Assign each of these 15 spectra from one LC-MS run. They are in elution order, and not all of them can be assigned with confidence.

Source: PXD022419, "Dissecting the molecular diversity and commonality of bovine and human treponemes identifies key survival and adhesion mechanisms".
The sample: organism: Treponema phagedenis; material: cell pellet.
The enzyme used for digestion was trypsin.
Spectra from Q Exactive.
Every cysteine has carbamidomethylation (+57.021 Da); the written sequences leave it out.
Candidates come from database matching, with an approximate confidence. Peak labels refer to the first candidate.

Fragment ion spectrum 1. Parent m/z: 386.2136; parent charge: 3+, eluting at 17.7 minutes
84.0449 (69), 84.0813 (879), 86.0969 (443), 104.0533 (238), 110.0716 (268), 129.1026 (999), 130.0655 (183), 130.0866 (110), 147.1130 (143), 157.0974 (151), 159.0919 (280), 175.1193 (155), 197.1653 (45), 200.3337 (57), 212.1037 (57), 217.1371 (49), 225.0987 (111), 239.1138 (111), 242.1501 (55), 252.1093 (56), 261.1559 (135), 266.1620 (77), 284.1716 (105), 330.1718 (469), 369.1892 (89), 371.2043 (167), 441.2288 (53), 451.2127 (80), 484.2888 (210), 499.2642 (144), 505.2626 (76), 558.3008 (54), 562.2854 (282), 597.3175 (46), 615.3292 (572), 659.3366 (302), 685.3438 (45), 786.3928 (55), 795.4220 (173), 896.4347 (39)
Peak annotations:
  129.1026 y1-H2O
  84.0813 imm. K-NH3
  86.0969 imm. L/I
  159.0919 imm. W
  110.0716 imm. H
  371.2043 b6-NH3²⁺
  499.2642 y4
  147.1130 y1
  261.1559 y2
  130.0866 y1-NH3
  505.2626 b8²⁺
  84.0449 imm. Q-NH3
  786.3928 y6
  685.3438 y5
  896.4347 y7-H2O
Potential peptides:
- KLQTWTHNK selected as M+1 (prob. 85%)

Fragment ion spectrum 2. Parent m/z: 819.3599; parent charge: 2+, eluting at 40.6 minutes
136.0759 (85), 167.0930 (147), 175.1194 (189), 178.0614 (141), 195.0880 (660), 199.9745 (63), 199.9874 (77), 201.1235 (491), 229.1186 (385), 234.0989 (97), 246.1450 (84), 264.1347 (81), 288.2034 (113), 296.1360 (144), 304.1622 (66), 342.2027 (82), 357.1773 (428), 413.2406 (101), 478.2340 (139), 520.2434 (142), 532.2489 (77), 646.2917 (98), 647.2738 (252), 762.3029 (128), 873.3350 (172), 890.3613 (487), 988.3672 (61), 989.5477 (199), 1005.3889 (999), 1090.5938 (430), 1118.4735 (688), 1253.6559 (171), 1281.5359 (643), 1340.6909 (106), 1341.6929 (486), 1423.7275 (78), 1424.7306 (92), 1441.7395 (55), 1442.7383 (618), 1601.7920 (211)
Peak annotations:
  1005.3889 y8
  1118.4735 y9
  1281.5359 y10
  201.1235 a2
  890.3613 y7
  357.1773 b3
  229.1186 b2
  647.2738 y5
  175.1194 y1
  873.3350 y7-NH3
  520.2434 b4
  762.3029 y6
  136.0759 imm. Y
  532.2489 y4
  304.1622 y2
  988.3672 y8-NH3
Potential peptides:
- DLQYIDQDN(+0.98)NNER (prob. 90%)
- DLQYIDQDNNN(+0.98)ER (prob. 5%)

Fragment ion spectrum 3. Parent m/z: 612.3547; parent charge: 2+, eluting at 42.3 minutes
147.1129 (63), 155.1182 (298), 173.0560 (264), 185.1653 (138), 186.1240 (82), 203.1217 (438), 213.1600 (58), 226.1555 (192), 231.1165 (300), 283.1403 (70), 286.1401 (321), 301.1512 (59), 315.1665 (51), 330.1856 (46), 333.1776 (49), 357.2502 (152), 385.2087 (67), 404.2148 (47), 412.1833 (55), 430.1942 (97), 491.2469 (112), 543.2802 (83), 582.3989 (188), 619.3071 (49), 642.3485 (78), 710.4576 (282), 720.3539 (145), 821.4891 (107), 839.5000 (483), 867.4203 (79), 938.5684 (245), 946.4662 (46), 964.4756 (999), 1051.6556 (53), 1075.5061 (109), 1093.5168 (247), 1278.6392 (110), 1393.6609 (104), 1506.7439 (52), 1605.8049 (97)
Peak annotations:
  839.5000 y8
  286.1401 b2
  710.4576 y7
  173.0560 b1
  938.5684 y9
  582.3989 y5
  357.2502 y3
  821.4891 y8-H2O
  385.2087 b3
  147.1129 y1
  1051.6556 y10
Potential peptides:
- (+43.01)-ELVEGAPKPLK (prob. 90%)

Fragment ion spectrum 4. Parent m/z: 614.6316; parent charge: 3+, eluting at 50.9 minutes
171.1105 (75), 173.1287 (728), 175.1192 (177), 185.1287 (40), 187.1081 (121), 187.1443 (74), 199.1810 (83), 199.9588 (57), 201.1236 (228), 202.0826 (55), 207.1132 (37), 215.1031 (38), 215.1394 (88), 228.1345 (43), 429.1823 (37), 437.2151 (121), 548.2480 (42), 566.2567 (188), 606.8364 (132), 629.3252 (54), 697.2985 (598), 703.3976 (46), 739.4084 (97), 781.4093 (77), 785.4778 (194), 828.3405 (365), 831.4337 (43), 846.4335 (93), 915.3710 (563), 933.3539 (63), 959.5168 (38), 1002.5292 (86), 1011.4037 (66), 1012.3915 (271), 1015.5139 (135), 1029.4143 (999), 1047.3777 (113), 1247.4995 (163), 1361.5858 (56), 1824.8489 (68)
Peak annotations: nothing assigned
Potential peptides: no peptide assigned

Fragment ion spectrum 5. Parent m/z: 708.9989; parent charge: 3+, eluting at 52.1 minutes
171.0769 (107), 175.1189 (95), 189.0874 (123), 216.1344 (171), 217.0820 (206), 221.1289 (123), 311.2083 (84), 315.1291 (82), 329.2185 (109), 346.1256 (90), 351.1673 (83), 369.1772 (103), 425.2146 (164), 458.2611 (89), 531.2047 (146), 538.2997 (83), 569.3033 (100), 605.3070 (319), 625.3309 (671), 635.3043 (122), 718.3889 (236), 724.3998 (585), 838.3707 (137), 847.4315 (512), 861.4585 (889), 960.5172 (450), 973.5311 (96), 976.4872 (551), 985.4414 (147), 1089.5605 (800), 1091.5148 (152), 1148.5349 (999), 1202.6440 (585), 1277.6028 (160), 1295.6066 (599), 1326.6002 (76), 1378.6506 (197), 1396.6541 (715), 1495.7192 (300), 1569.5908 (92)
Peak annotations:
  1148.5349 y10
  861.4585 y7
  1396.6541 y12
  625.3309 y5
  1295.6066 y11
  724.3998 y6
  976.4872 y8
  1495.7192 y13
  217.0820 b2
  1378.6506 y12-H2O
  425.2146 y3
  1277.6028 y11-H2O
  1091.5148 y9
  531.2047 b5
  189.0874 a2
  175.1189 y1
  346.1256 b3
  538.2997 y4
  315.1291 int ENA
Potential peptides:
- TDENAVVTFGDN(+0.98)HVSIYSR (prob. 99%)

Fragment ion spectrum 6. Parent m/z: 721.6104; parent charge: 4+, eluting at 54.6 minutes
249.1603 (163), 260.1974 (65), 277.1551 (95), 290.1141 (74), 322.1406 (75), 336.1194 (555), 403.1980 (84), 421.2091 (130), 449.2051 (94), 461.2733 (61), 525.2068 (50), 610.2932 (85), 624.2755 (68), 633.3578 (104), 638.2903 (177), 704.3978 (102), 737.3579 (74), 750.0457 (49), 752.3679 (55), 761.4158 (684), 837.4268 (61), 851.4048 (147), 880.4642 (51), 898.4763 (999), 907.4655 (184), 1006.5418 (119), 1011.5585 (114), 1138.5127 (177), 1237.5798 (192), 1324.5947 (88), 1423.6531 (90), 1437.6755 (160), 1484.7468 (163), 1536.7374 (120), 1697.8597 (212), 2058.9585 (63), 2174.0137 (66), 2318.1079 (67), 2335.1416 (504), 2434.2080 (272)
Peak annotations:
  898.4763 y9
  761.4158 y8
  336.1194 b3
  2335.1416 y22
  2434.2080 y23
  1697.8597 y16
  1484.7468 y14
  249.1603 int YL-CO
  421.2091 a4
  1011.5585 y10
  633.3578 y6
  704.3978 y7
  277.1551 int YL
  449.2051 b4
  2318.1079 y22-NH3
  260.1974 y2
  461.2733 y4
  880.4642 y9-H2O
  750.0457 y21³⁺
Potential peptides:
- GDYLVSGENHINVTGEWLHGATASNLK selected as M+1 (prob. 98%)

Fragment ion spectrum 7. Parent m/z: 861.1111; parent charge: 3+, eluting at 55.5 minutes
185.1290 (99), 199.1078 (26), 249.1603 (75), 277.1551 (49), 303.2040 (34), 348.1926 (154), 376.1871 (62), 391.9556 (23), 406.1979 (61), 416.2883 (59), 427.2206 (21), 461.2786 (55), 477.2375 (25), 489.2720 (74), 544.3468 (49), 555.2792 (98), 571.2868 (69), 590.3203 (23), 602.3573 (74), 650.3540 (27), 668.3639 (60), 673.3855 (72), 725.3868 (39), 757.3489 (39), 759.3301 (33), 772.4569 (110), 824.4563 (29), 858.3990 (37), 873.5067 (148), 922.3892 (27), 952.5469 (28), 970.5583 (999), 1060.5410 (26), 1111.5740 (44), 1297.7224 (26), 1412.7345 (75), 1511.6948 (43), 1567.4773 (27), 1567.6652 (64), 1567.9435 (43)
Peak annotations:
  970.5583 y9
  348.1926 b3
  873.5067 y8
  772.4569 y7
  185.1290 b2
  555.2792 int PTVEQ
  249.1603 int IY-CO
  1412.7345 y14
  673.3855 y6
  406.1979 int YLE
  668.3639 int PTVEQI
  416.2883 y4
  461.2786 b4
  544.3468 y5
  277.1551 int IY
  1511.6948 b14
  303.2040 y3
  952.5469 y9-H2O
  1297.7224 y13
  1060.5410 y20²⁺
  199.1078 int PT
  590.3203 b5
  427.2206 int PTVE
Potential peptides:
- AIYLEYTGEKN(+0.98)GGNVPTVEQIGVK selected as M+1 (prob. 85%)

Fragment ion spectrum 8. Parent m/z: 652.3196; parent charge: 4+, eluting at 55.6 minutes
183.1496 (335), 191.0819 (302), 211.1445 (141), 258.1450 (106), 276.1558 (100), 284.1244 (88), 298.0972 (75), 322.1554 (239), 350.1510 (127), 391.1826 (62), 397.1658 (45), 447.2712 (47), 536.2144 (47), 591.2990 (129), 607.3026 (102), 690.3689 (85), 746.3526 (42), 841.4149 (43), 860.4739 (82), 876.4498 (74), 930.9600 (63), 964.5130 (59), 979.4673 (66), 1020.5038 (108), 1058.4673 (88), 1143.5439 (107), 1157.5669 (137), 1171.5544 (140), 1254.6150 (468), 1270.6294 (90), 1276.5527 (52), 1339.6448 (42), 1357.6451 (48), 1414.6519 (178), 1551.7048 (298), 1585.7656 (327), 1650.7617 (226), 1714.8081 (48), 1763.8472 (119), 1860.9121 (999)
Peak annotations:
  1860.9121 y16
  1254.6150 y11
  183.1496 int PI-CO
  1551.7048 y13
  322.1554 a2
  1650.7617 y14
  1414.6519 y12
  211.1445 int PI
  1157.5669 y10
  591.2990 y5
  350.1510 b2
  1763.8472 y15
  1020.5038 y9
  258.1450 y2-H2O
  607.3026 int PIVHC
  276.1558 y2
  284.1244 int GEP
  690.3689 y6
  860.4739 y8
  298.0972 int HC
  930.9600 y16²⁺
  391.1826 y3
  536.2144 b4
  447.2712 int PIVH
  397.1658 int VHC
  746.3526 b6
Potential peptides:
- YWGEPIPIVHCPHCGIVSLN(+0.98)EK (prob. 99%)

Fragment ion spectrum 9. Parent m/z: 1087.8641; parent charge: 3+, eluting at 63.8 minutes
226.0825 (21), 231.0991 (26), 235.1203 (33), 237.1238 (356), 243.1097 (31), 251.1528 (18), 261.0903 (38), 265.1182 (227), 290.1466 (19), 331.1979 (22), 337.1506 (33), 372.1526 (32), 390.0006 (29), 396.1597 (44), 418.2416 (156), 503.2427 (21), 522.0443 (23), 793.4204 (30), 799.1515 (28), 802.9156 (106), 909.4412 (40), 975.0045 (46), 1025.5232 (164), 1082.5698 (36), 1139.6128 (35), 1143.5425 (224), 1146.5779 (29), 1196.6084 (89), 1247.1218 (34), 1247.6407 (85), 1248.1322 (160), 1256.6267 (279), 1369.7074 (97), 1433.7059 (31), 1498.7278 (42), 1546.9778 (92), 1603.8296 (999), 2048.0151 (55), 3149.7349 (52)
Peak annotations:
  1603.8296 y13
  237.1238 a2
  1256.6267 y10
  265.1182 b2
  1143.5425 y9
  418.2416 y3
  1369.7074 y11
  1196.6084 y21²⁺
  396.1597 b3
  909.4412 y7
  261.0903 int ME
  1247.1218 y22²⁺
  235.1203 int PH
  372.1526 int ENQ
  243.1097 int NQ
  793.4204 y13-H2O²⁺
  231.0991 int TE
  290.1466 y2
Potential peptides:
- TYMENQTTEITSGSLPHLLSFQTFDKDR selected as M+2 (prob. 80%)
- TYMEN(+0.98)QTTEITSGSLPHLLSFQTFDKDR selected as M+1 (prob. 5%)

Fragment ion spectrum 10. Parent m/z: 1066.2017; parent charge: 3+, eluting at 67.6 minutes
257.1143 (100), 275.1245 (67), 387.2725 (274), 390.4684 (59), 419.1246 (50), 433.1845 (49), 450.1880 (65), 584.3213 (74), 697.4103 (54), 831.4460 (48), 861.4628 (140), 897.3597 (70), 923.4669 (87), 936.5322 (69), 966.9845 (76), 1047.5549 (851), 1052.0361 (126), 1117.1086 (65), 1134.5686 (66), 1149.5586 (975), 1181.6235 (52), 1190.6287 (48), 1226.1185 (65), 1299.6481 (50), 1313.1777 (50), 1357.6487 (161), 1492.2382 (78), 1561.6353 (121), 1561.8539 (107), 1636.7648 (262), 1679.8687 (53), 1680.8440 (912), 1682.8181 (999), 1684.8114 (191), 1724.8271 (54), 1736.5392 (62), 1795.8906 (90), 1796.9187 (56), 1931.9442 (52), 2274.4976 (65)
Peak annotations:
  1682.8181 y16
  1149.5586 y11
  1357.6487 y13
  1052.0361 y20²⁺
  1795.8906 y17
  923.4669 y9
  966.9845 y18²⁺
  419.1246 int MDGD
Potential peptides:
- TLMDGDLALYAVHLPLDAHPEYGNNSGLAK selected as M+1 (prob. 60%)

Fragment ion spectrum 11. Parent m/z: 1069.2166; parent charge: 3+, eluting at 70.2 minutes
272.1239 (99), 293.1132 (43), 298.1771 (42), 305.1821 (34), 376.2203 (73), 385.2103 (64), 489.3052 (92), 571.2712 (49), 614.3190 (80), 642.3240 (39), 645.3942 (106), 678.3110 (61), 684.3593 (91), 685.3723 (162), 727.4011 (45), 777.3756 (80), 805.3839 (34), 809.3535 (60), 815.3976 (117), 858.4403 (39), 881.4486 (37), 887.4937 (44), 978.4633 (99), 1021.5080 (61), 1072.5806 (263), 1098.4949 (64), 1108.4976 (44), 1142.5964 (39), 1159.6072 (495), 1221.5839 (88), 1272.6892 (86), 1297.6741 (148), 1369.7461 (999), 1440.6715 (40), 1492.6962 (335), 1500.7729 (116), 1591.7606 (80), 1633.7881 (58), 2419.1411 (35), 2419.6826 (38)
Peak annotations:
  1369.7461 y15
  1159.6072 y13
  1492.6962 b14
  1072.5806 y12
  685.3723 y15²⁺
  815.3976 b8
  1500.7729 y16
  645.3942 y7
  272.1239 b3
  978.4633 b9
  489.3052 y5
  684.3593 b7
  1221.5839 b11
  1272.6892 y14
  1591.7606 b15
  376.2203 y4
  385.2103 b4
  571.2712 b6
  887.4937 y9
  298.1771 int PIS
  1142.5964 y13-NH3
  305.1821 y3
Potential peptides:
- AAELADLMYKN(+0.98)GVDVIMPISGGANQGVIASAK selected as M+1 (prob. 90%)

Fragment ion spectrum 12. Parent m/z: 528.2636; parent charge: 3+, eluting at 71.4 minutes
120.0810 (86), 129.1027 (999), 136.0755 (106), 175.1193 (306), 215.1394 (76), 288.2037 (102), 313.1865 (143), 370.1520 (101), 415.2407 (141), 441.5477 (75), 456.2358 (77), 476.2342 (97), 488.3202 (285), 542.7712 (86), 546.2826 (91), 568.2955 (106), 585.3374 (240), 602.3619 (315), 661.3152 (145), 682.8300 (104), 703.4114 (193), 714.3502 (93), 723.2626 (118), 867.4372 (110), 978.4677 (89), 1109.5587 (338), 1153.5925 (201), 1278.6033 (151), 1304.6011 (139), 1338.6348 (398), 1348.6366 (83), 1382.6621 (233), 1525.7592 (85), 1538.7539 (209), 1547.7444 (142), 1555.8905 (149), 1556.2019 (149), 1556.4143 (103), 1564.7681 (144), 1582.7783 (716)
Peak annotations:
  129.1027 a2
  1582.7783 prec
  602.3619 y5
  175.1193 y1
  488.3202 y4
  585.3374 y5-NH3
  703.4114 y6
  288.2037 y2
  476.2342 y12³⁺
  542.7712 y9²⁺
  1525.7592 y13
Potential peptides:
- GVNDLETLTNSLLR, carrying a calcium ion in place of two protons (+37.947 Da) at an undetermined site (prob. 90%)

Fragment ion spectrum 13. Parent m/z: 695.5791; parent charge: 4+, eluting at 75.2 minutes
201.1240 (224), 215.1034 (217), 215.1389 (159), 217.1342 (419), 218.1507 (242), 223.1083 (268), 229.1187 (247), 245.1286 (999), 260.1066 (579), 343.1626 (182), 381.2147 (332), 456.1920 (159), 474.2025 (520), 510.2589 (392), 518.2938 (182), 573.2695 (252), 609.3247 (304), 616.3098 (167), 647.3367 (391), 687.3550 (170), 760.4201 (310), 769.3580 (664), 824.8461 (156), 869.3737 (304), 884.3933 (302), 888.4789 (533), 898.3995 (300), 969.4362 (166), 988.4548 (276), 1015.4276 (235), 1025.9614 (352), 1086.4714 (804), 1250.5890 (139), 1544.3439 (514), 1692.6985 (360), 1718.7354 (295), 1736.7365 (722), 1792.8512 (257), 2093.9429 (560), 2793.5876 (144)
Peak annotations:
  245.1286 int PF
  1736.7365 y15
  769.3580 y6
  260.1066 b3
  2093.9429 y18
  474.2025 b5
  217.1342 int PF-CO
  510.2589 y4
  381.2147 y3
  609.3247 y5
  898.3995 y7
  1718.7354 y15-H2O
  1792.8512 b17-H2O
  573.2695 b6
  229.1187 int VE
  218.1507 y2
  201.1240 y2-NH3
  215.1034 int VD
  343.1626 int GAVD
  969.4362 y8
  456.1920 b5-H2O
Potential peptides:
- MGAVDVIPFIPVTETTTAECVEYAK with a calcium ion in place of two protons (+37.947 Da) (unlocalised) (prob. 90%)

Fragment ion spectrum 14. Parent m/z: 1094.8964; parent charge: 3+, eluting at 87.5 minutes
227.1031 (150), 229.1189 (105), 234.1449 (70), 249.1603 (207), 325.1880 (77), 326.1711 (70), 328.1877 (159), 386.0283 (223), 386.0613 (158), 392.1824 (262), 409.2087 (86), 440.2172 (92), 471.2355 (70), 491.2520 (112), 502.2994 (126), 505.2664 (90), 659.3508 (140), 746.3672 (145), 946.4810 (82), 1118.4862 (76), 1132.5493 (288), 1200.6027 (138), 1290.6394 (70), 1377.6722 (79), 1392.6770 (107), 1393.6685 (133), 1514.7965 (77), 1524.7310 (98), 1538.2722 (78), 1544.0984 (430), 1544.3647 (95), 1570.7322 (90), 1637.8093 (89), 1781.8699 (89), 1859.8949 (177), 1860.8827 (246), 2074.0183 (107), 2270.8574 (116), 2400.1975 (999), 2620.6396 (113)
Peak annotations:
  1132.5493 y10
  392.1824 b3
  249.1603 a2
  328.1877 int DLV
  746.3672 y6
  502.2994 y4
  505.2664 b4
  946.4810 y8
  1290.6394 y23²⁺
Potential peptides:
- YIDLVVSQGTVIDKIDN(+0.98)YIGESIEDVQQK (prob. 70%)
- YIDLVVSQ(+0.98)GTVIDKIDNYIGESIEDVQQK (prob. 15%)

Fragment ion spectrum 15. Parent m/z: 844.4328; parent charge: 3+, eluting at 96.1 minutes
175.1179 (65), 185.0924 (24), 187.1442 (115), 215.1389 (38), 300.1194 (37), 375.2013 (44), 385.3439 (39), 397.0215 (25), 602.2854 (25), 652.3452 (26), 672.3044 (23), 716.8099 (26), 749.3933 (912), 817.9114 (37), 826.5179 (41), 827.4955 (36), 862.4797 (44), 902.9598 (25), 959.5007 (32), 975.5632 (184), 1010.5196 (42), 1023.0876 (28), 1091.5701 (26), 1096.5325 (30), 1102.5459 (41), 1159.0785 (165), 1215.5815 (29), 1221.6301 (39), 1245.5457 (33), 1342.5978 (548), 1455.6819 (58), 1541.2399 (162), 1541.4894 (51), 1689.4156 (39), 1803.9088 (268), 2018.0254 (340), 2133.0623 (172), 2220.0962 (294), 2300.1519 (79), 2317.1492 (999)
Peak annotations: nothing assigned
Potential peptides: none found